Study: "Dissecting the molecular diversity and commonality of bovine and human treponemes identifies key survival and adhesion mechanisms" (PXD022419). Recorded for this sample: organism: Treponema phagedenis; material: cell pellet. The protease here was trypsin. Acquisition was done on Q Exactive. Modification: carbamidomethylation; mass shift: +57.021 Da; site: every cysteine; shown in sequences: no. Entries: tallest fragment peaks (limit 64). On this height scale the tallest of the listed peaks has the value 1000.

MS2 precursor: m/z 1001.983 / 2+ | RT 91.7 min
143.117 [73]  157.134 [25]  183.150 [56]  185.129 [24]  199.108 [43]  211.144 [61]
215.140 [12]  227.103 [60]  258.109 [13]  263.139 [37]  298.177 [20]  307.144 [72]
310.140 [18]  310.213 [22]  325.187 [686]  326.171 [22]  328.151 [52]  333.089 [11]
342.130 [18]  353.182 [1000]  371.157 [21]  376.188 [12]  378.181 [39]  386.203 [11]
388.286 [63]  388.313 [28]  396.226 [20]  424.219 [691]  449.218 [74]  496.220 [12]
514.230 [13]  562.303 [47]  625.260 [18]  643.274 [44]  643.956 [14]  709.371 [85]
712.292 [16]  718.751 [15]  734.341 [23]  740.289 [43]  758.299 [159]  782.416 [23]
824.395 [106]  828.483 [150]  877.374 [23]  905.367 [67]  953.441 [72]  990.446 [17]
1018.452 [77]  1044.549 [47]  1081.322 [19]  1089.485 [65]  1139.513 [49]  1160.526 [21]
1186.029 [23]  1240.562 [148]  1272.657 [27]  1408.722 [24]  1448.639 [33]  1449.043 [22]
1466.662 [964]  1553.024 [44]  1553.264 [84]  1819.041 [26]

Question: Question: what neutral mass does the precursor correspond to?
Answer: 2001.951 Da, found by subtracting 1.00728 from the m/z and multiplying the difference by 2.

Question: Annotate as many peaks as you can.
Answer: 353.182 -> b4+ | 1466.662 -> y12+ | 424.219 -> b5+ | 325.187 -> a4+ | 758.299 -> internal-PETWED | 1240.562 -> y10+ | 824.395 -> y7+ | 709.371 -> y6+ | 449.218 -> y4+ | 953.441 -> y8+ | 307.144 -> y2+ | 211.144 -> internal-IP | 227.103 -> internal-PE | 183.150 -> internal-IP-CO | 328.151 -> internal-PET | 1139.513 -> y9+ | 562.303 -> y5+ | 643.274 -> internal-PETWE | 199.108 -> internal-PE-CO | 378.181 -> y3+ | 1448.639 -> y12-H2O+ | 157.134 -> internal-IA-CO | 185.129 -> internal-IA | 396.226 -> a5+ | 310.140 -> internal-PET-H2O | 514.230 -> internal-PETW | 376.188 -> internal-DFL

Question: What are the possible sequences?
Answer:
1) [Gln->pyro-Glu]-QAGIAIPETWEDFLAACK (prob. 0.99)

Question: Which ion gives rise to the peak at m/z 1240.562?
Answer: You are looking at y10+ at m/z 1240.562, which corresponds to the last 10 residues (TWEDFLAACK), charge 1+.